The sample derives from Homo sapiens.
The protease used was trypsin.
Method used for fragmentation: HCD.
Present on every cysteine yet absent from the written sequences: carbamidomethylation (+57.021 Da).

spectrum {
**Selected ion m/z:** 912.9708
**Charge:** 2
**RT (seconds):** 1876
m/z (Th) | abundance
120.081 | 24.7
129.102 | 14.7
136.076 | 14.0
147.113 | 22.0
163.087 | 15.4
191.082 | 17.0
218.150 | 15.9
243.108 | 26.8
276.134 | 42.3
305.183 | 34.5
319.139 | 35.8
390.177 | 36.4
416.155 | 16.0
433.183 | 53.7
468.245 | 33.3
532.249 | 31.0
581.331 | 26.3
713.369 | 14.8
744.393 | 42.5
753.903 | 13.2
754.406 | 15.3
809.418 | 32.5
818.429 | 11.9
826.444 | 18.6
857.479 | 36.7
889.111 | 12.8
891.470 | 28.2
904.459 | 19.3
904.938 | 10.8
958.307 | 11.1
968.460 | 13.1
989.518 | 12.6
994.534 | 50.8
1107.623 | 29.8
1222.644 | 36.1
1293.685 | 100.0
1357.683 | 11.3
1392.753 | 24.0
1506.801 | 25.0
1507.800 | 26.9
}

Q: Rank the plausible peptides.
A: (carb)-FQNVADLHLYLYSAK - 0.99

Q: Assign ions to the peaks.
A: 120.081 (imm F); 129.102 (y1-18); 136.076 (imm Y); 147.113 (y1); 163.087 (a1); 191.082 (b1); 218.150 (y2); 243.108 (QN internal); 305.183 (y3); 319.139 (b2); 416.155 (b3-17); 433.183 (b3); 468.245 (y4); 532.249 (b4); 581.331 (y5); 744.393 (y6); 753.903 (y13(2+)); 754.406 (y13(2+) isotope); 809.418 (y14-17(2+)); 857.479 (y7); 904.459 (parent-17(2+)); 968.460 (b8); 994.534 (y8); 1107.623 (y9); 1222.644 (y10); 1293.685 (y11); 1357.683 (b11); 1392.753 (y12); 1506.801 (y13); 1507.800 (y13 isotope)

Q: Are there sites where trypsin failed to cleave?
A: None present.

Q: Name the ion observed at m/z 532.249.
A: Peak m/z 532.249 -> b4: the first 4 residues (FQNV), charge 1+.

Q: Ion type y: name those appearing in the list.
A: y1, y2, y3, y4, y5, y6, y7, y8, y9, y10, y11, y12 and y13.

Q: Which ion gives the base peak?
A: Identity of m/z 1293.685: y11 - the last 11 residues (ADLHLYLYSAK), charge 1+.